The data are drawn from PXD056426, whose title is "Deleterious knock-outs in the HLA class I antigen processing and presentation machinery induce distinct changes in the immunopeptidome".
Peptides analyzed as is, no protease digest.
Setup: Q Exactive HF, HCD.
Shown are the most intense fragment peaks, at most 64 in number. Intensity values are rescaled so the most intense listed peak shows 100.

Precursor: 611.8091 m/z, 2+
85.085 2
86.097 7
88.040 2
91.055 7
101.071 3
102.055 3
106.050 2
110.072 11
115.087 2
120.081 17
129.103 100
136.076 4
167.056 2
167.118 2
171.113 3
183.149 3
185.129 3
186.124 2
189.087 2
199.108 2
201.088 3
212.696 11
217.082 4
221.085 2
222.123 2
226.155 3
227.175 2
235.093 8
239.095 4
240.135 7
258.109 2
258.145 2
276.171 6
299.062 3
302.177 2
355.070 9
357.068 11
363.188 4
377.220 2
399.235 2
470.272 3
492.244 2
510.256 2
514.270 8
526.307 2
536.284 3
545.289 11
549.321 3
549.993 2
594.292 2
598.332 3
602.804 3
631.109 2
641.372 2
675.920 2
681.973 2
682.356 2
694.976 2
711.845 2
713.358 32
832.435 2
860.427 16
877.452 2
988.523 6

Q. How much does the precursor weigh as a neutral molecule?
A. 1221.604 Da, the result of (m/z minus 1.00728) times 2.

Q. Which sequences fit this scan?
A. {"REIAQDFKTD": "firm, 99%"}

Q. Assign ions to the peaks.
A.
235.093: y2
363.188: y3
510.256: y4
399.235: b3
470.272: b4
598.332: b5
713.358: b6
860.427: b7
988.523: b8
545.289: b9++
217.082: y2-H2O
492.244: y4-H2O
536.284: b9-H2O++
832.435: a7
602.804: precursor-H2O++
377.220: int FKT
86.097: immonium L/I
88.040: immonium D
101.071: immonium Q
102.055: immonium E
120.081: immonium F

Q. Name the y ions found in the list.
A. y2, y3 and y4.

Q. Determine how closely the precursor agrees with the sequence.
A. Using the theoretical m/z of 611.8068, one obtains an error of +3.8 ppm.

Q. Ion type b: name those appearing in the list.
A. b3, b4, b5, b6, b7, b8 and b9.